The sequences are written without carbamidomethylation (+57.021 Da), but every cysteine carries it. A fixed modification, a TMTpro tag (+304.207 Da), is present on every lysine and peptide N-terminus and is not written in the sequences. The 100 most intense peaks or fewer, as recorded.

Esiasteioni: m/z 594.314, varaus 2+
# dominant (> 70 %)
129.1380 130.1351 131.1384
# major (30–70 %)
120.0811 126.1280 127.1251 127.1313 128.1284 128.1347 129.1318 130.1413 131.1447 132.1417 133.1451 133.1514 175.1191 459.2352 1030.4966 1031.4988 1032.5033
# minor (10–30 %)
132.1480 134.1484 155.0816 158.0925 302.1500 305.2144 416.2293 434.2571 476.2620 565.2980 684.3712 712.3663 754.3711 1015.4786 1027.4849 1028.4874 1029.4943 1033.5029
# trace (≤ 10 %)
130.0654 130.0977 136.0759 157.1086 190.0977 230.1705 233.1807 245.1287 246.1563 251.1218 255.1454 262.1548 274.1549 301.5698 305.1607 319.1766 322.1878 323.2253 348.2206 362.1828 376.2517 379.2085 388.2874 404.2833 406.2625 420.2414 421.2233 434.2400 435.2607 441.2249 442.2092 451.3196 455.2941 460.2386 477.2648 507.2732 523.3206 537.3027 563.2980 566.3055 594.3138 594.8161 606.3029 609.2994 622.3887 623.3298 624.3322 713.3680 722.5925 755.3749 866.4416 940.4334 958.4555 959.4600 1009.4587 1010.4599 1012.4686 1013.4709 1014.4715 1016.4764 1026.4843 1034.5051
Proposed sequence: EMFPGFR
Est. probability: 99%
PTMs: only the fixed ones
Chemical formula: C49[13C]7H83N11[15N]2O13S
Monoisotopic mass: 1186.6130 Da
Cleavages seen: 6 of 6
Precursor neutral mass: 1186.613 Da
Order not fixed by the main ion series: none
Fragment assignments: imm F 120.0811 | tag reporter 126.1280 | tag reporter 127.1251 | tag reporter 127.1313 | tag reporter 128.1284 | tag reporter 128.1347 | tag reporter 129.1318 | tag reporter 129.1380 | tag reporter 130.1351 | tag reporter 130.1413 | tag reporter 131.1384 | tag reporter 131.1447 | tag reporter 132.1417 | tag reporter 132.1480 | tag reporter 133.1451 | tag reporter 133.1514 | tag reporter 134.1484 | int(PG) 155.0816 | y1-H2O 157.1086 | y1-NH3 158.0925 | y1 175.1191 | int(FP) 245.1287 | int(FPG) 302.1500 | y2-NH3 305.1607 | intact tag 305.2144 | y2 322.1878 | y3-NH3 362.1828 | y3 379.2085 | a1 406.2625 | b1 434.2571 | b1 13C 435.2607 | y4-NH3 459.2352 | y4-NH3 13C 460.2386 | y4 476.2620 | y4 13C 477.2648 | a2 537.3027 | b2 565.2980 | b2 13C 566.3055 | precursor(2+) 594.3138 | precursor(2+) 13C 594.8161 | y5-NH3 606.3029 | y5 623.3298 | y5 13C 624.3322 | a3 684.3712 | b3 712.3663 | b3 13C 713.3680 | y6 754.3711 | y6 13C 755.3749 | b5 866.4416

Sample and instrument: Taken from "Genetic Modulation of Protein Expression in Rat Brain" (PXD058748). The sample derives from Rattus norvegicus. Experimental condition: material: whole brain. Digestion was done with trypsin. Note that the data were acquired on Orbitrap Fusion with HCD fragmentation.